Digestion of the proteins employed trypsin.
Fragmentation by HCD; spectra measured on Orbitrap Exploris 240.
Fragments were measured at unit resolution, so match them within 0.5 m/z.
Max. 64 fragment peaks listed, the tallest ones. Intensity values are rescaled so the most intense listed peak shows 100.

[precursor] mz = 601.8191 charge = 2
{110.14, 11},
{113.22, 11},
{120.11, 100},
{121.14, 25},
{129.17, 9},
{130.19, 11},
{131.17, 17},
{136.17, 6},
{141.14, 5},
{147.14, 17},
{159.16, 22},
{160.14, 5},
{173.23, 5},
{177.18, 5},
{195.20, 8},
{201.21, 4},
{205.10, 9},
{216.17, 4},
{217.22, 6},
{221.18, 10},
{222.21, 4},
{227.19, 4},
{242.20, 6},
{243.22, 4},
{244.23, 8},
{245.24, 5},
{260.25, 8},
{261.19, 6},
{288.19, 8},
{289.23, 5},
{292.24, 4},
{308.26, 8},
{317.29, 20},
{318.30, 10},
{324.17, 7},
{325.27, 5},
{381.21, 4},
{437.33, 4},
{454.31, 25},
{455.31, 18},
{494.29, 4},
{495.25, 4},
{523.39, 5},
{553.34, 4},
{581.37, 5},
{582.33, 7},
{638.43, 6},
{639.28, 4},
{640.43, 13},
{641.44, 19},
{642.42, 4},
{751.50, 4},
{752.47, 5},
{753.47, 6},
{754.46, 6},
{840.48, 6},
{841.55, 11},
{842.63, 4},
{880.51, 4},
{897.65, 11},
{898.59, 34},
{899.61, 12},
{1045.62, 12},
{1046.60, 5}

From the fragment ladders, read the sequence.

The precursor ion at m/z 601.8191 carries charge 2+, so its neutral mass is 1201.624 Da.

The y-ion series, read from the C-terminus, with a start of 19.018 (water plus a proton):
y1 147.14: +128.12 = K/Q
y2 260.25: +113.11 = L/I
y3 317.29: +57.04 = G
y4 454.31: +137.02 = H
y5 640.43: +186.12 = W
y6 753.47: +113.04 = L/I
y7 840.48: +87.01 = S
y8 897.65: +57.17 = G
Final y -> MH+: 304.98 = an unresolved gap

These singly charged ions give only part of the sequence: <304.98>GSLWHGL(K/Q). L stands for leucine or isoleucine, which have the same mass.

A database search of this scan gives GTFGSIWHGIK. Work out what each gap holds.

- GTF: calculated 305.138, observed 304.98
Calculated mass 1201.624 Da; observed 1201.624 Da.

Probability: 99%
Fragment matches:
110.14,H immonium
120.11,F immonium
129.17,y1-H2O
130.19,y1-NH3
131.17,a2
141.14,b2-H2O
147.14,y1
242.20,y2-H2O
260.25,y2
288.19,b3-H2O
317.29,y3
437.33,y4-NH3
454.31,y4
640.43,y5
753.47,y6
840.48,y7
880.51,y8-NH3
897.65,y8